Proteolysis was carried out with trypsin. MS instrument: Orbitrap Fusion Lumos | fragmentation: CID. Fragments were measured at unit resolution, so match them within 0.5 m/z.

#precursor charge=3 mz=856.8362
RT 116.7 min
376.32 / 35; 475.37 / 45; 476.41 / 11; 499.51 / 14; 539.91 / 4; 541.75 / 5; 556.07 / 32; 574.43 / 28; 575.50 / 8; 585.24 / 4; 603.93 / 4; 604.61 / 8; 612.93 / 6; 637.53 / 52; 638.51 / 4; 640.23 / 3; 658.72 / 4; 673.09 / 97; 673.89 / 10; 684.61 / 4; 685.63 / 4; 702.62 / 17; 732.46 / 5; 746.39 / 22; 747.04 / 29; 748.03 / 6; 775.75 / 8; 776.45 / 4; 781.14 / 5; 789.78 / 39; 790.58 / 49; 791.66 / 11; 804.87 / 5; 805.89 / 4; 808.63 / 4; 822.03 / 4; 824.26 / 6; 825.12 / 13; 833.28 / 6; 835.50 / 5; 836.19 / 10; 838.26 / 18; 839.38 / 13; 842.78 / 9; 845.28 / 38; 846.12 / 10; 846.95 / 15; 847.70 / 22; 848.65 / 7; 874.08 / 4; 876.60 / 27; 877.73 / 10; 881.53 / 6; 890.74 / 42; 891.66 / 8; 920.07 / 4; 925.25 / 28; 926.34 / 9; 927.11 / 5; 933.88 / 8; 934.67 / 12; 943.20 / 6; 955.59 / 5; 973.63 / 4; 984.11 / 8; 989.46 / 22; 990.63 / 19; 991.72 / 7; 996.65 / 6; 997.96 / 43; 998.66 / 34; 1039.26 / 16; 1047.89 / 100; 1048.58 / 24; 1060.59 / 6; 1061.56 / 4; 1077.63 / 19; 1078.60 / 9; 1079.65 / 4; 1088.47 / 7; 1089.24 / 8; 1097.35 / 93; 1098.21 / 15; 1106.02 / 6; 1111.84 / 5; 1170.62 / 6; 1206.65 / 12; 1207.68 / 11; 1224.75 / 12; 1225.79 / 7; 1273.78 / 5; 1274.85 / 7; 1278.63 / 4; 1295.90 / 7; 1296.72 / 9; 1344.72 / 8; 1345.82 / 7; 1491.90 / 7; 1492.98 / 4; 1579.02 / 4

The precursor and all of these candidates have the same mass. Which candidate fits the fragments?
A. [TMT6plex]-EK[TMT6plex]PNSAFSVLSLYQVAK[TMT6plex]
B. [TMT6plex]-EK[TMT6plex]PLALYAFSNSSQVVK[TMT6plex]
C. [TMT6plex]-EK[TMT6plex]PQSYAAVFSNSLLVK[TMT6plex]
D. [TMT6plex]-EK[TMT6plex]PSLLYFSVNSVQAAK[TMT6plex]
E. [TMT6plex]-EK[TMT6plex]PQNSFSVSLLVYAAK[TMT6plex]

[TMT6plex]-EK[TMT6plex]PLALYAFSNSSQVVK[TMT6plex], candidate B. How many b and y ions match? 7 for A, 29 for B, 11 for C, 6 for D and 7 for E.

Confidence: secure, 99%
Peak identities:
  1047.89 b15^2
  673.09 b8^2
  1097.35 b16^2
  637.53 b7^2
  475.37 y2
  997.96 b14^2
  890.74 b12^2
  789.78 b10^2 or y5
  376.32 y1
  556.07 b6^2
  925.25 b13-H2O^2
  574.43 y3
  876.60 y6
  746.39 b9^2
  990.63 y7
  1077.63 y8
  838.26 b11-H2O^2
  702.62 y4
  846.95 b11^2
  499.51 b5^2
  1224.75 y9
  476.41 y2 iso1
  877.73 y6 iso1
  1078.60 y8 iso1
  575.50 y3 iso1
  1295.90 y10
  1491.90 b9
  1225.79 y9 iso1
  991.72 y7 iso1
  1060.59 y8-NH3
  612.93 y9^2
  1273.78 b7
  1492.98 b9 iso1
  1061.56 y8-NH3 iso1
  973.63 y7-NH3
  822.03 y13^2
  1579.02 b10